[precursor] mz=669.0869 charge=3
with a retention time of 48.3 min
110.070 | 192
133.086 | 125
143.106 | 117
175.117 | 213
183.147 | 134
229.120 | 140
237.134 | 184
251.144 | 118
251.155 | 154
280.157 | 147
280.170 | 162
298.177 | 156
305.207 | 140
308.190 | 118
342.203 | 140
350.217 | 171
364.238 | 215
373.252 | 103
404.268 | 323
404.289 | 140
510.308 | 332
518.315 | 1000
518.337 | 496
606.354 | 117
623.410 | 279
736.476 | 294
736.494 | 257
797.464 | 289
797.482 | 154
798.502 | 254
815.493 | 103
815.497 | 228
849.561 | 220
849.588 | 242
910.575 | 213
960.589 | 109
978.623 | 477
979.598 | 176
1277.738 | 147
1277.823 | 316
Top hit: (itraq8)-VNPLSLVEIILHVVR (almost certain)
Modifications: an iTRAQ 8-plex tag on the N-terminus; Theoretical neutral mass: 2004.2402 Da; Bond coverage: 10 of 14; Source protein: 26S proteasome non-ATPase regulatory subunit 13 (PSMD13, A0ABI7W4U7); Protein positions: 71-85; Taxon: Felis catus; Observed mass: 2004.239 Da; Order not shown by the fragments: P3-S5, L6-V7
Annotated peaks:
y1	175.117
y3	373.252
y4	510.308
y5	623.410
y6	736.476
y7	849.561
y8	978.623
b1	404.289
b2	518.315
b5	815.493
y8-18	960.589
b5-18	797.482
b6-18	910.575
int. HV	237.134
int. LHV	350.217
imm(H)	110.070

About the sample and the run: Derived from Felis catus. Experimental condition: time: 7 days post-infection. The protease used was trypsin. Mass spectrometer: TripleTOF 5600.